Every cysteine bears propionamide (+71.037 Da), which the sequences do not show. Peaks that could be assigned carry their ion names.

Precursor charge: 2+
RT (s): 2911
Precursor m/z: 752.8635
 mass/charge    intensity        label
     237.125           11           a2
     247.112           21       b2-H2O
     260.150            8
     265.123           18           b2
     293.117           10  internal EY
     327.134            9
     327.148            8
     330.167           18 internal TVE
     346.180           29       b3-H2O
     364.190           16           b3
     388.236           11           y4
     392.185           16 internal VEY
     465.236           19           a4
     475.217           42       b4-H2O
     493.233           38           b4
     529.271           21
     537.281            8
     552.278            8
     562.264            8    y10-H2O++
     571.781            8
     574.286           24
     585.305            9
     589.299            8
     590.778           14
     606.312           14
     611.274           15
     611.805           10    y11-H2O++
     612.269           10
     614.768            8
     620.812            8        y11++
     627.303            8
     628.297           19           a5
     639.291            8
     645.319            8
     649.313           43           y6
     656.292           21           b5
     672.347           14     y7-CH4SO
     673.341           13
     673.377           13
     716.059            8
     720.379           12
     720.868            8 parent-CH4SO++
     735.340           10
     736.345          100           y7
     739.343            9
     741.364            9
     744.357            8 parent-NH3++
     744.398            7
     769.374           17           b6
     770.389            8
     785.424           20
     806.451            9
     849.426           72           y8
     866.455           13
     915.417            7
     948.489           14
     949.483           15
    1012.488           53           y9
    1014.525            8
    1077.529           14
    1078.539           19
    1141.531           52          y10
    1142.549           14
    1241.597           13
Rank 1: YTVEYLSNM(+15.99)VGGR, near certain
Modifications: oxidation on M9
Mass error: +6.4 ppm
Share of listed intensity explained: 61%
From protein: Bleomycin hydrolase (BLMH, Q13867)
Species: Homo sapiens
Peptide ends: one end was not made by the enzyme
Residues the ladder does not order: Y1-T2, N8-M9, V10-R13

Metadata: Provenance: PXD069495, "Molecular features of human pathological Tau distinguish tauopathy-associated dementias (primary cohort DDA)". The sample comes from Homo sapiens. The sample: material: cerebral cortex; clinical group: Alzheimer disease; extract: sarkosyl-insoluble fraction. Digest: trypsin. Acquisition instrument: timsTOF Pro.